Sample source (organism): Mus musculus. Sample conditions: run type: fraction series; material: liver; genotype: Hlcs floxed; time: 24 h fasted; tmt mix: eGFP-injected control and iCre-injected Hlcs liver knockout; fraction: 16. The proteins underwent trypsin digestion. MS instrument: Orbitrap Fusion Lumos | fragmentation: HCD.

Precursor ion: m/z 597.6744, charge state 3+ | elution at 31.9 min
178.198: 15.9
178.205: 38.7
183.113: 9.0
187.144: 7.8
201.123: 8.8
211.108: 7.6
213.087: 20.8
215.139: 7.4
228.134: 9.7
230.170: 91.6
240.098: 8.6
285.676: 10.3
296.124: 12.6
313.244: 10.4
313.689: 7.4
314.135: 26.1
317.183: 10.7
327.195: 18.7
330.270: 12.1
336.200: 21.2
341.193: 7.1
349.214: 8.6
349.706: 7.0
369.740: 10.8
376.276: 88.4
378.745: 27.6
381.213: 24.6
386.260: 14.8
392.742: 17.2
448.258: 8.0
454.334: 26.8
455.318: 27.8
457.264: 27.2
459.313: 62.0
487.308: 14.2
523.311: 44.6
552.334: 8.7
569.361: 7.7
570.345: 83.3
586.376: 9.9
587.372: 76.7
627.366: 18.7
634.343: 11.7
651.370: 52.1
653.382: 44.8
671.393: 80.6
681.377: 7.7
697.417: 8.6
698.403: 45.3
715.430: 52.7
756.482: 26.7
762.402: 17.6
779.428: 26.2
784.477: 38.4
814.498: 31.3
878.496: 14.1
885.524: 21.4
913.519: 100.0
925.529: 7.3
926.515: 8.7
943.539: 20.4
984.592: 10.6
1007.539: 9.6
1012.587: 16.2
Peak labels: 187.144 int. TI-CO, 213.087 int. PD, 215.139 int. TI, 228.134 int. VQ, 230.170 tag ion, 285.676 b3++, 296.124 int. PDT-H2O, 314.135 int. PDT, 327.195 b4-H2O++, 330.270 a1, 336.200 b4++, 376.276 y1, 392.742 b5++, 448.258 b6-H2O++, 455.318 b2, 457.264 b6++, 459.313 y2-CH4SO, 523.311 y2, 552.334 b3-H2O, 570.345 b3, 587.372 y3-CH4SO, 634.343 y3-NH3, 651.370 y3, 653.382 b4-H2O, 671.393 b4, 715.430 y4-CH4SO, 756.482 a5, 762.402 y4-NH3, 779.428 y4, 784.477 b5, 814.498 y5-CH4SO, 878.496 y5, 885.524 a6, 913.519 b6, 943.539 y6-CH4SO, 984.592 a7, 1007.539 y6, 1012.587 b7
Candidate: K[TMT6plex]PDTIEVQQM[Oxidation]K[TMT6plex] [0.98]
PTMs: a TMT 6/10/11-plex tag on K1, oxidation on M10 and a TMT 6/10/11-plex tag on K11 | Chemical formula: C72[13C]8H137N17[15N]2O24S | Calculated monoisotopic mass: 1790.0014 Da | Matched intensity: 77% | Cleavages seen: 9 of 10 | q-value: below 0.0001 | Neutral mass: 1790.001 Da | Order not fixed by the main ion series: K1-P2